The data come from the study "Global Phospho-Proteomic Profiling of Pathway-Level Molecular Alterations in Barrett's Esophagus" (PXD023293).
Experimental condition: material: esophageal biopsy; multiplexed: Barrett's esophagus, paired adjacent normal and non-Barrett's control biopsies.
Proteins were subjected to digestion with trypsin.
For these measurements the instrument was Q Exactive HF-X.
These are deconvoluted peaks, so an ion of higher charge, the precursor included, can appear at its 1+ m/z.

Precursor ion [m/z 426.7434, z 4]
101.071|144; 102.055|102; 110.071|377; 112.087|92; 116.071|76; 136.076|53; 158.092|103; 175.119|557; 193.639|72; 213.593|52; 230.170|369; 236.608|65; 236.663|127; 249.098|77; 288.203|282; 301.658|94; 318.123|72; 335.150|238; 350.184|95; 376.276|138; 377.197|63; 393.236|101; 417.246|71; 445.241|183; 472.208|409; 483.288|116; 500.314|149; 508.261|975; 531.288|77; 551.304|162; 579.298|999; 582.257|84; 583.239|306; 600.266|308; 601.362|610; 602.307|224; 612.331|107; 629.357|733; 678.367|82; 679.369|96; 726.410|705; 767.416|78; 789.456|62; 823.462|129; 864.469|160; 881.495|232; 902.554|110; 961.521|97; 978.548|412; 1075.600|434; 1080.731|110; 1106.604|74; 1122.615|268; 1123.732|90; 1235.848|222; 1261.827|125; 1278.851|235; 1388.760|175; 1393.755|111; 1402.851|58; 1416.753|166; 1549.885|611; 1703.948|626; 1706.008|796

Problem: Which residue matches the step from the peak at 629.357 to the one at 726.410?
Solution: gap=97.053; residue=proline (P); residue mass=97.053

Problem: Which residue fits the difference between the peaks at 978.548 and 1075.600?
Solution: The two peaks differ by 97.052; this matches proline (P), residue mass 97.053.

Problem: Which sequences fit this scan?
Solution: {"(tmt)-RNEPPPPRNELR": "very high"}

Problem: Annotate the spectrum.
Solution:
- 102.06: imm(E)
- 112.09: imm(R-NH3)
- 158.09: y1-NH3
- 175.12: y1
- 193.64: b1²⁺
- 230.17: cleaved tag
- 288.20: y2
- 417.25: y3
- 483.29: b2-NH3
- 500.31: b2
- 531.29: y4
- 601.36: a3
- 612.33: b3-NH3
- 629.36: b3
- 726.41: b4
- 767.42: y6-NH3
- 823.46: b5
- 864.47: y7-NH3
- 881.50: y7
- 961.52: y8-NH3
- 978.55: y8
- 1075.60: y9
- 1388.76: a10
- 1416.75: b10
- 1703.95: precursor

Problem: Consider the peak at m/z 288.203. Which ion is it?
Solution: The ion at m/z 288.203 is y2, corresponding to the last 2 residues (LR), charge 1+.

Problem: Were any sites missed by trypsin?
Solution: The enzyme failed to cut after R1 and R8, giving a count of 2.

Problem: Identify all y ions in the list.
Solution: y1, y2, y3, y4, y7, y8 and y9.